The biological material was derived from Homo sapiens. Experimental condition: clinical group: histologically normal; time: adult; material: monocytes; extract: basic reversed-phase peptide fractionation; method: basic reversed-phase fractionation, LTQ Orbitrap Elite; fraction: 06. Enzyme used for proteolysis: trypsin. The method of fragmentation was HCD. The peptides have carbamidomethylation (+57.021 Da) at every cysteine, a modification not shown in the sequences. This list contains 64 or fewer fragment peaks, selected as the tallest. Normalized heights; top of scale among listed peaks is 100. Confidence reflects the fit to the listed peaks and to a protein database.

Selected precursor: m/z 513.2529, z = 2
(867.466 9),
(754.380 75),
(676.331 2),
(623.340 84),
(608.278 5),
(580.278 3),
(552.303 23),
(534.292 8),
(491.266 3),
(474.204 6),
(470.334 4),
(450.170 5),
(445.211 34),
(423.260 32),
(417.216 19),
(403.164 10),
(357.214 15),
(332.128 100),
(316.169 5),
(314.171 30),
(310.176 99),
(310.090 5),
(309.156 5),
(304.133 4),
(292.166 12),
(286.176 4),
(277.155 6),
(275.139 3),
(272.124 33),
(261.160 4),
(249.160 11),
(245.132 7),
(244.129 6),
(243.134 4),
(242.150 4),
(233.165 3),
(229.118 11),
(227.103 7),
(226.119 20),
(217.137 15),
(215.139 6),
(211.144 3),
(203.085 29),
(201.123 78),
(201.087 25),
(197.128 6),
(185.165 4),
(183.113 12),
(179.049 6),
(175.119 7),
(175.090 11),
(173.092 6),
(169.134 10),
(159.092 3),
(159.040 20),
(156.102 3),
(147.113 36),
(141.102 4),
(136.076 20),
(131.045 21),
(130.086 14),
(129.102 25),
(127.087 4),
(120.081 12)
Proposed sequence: [+43.0058]-DIMAEIYK
Match confidence: 0.99
Molecular formula: C45H72N10O15S
Calculated monoisotopic mass: 1024.4899 Da
Error: +1.3 ppm
From protein: Cathepsin B (CTSB, P07858)
Location: 238-245
Species: Homo sapiens
Measured neutral mass: 1024.491 Da
Fragment matches:
(867.466 9) <y7>,
(754.380 75) <y6>,
(676.331 2) <unassigned>,
(623.340 84) <y5>,
(608.278 5) <unassigned>,
(580.278 3) <unassigned>,
(552.303 23) <y4>,
(534.292 8) <y4-H2O>,
(491.266 3) <unassigned>,
(474.204 6) <b4>,
(470.334 4) <unassigned>,
(450.170 5) <unassigned>,
(445.211 34) <int. IMAE>,
(423.260 32) <y3>,
(417.216 19) <unassigned>,
(403.164 10) <b3>,
(357.214 15) <unassigned>,
(332.128 100) <int. MAE>,
(316.169 5) <int. IMA>,
(314.171 30) <int. AEI>,
(310.176 99) <y2>,
(310.090 5) <unassigned>,
(309.156 5) <unassigned>,
(304.133 4) <unassigned>,
(292.166 12) <y2-H2O>,
(286.176 4) <unassigned>,
(277.155 6) <int. IY>,
(275.139 3) <unassigned>,
(272.124 33) <b2>,
(261.160 4) <unassigned>,
(249.160 11) <int. IY-CO>,
(245.132 7) <int. IM>,
(244.129 6) <a2>,
(243.134 4) <int. EI>,
(242.150 4) <unassigned>,
(233.165 3) <unassigned>,
(229.118 11) <unassigned>,
(227.103 7) <unassigned>,
(226.119 20) <unassigned>,
(217.137 15) <int. IM-CO>,
(215.139 6) <int. EI-CO>,
(211.144 3) <unassigned>,
(203.085 29) <int. MA>,
(201.123 78) <unassigned>,
(201.087 25) <int. AE>,
(197.128 6) <unassigned>,
(185.165 4) <unassigned>,
(183.113 12) <unassigned>,
(179.049 6) <unassigned>,
(175.119 7) <unassigned>,
(175.090 11) <int. MA-CO>,
(173.092 6) <int. AE-CO>,
(169.134 10) <unassigned>,
(159.092 3) <unassigned>,
(159.040 20) <b1>,
(156.102 3) <unassigned>,
(147.113 36) <y1>,
(141.102 4) <unassigned>,
(136.076 20) <imm(Y)>,
(131.045 21) <a1>,
(130.086 14) <y1-NH3>,
(129.102 25) <y1-H2O>,
(127.087 4) <unassigned>,
(120.081 12) <unassigned>